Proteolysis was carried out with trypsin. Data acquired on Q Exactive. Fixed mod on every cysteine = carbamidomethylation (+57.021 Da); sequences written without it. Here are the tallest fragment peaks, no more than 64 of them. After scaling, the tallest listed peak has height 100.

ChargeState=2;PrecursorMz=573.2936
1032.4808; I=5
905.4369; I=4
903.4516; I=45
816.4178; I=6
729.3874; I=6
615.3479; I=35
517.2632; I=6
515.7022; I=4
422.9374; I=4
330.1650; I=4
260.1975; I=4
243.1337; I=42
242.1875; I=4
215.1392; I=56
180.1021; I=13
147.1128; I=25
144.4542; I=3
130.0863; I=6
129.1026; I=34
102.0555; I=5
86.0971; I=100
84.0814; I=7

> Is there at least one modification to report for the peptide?
Modifications to report: none.

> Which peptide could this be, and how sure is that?
LESSNPANSVK [0.99]

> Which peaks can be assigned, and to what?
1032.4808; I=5 [?]
905.4369; I=4 [?]
903.4516; I=45 [y9]
816.4178; I=6 [y8]
729.3874; I=6 [y7]
615.3479; I=35 [y6]
517.2632; I=6 [?]
515.7022; I=4 [?]
422.9374; I=4 [?]
330.1650; I=4 [b3]
260.1975; I=4 [?]
243.1337; I=42 [b2]
242.1875; I=4 [?]
215.1392; I=56 [a2]
180.1021; I=13 [?]
147.1128; I=25 [y1]
144.4542; I=3 [?]
130.0863; I=6 [y1-NH3]
129.1026; I=34 [y1-H2O]
102.0555; I=5 [imm E]
86.0971; I=100 [imm L/I]
84.0814; I=7 [imm K-NH3]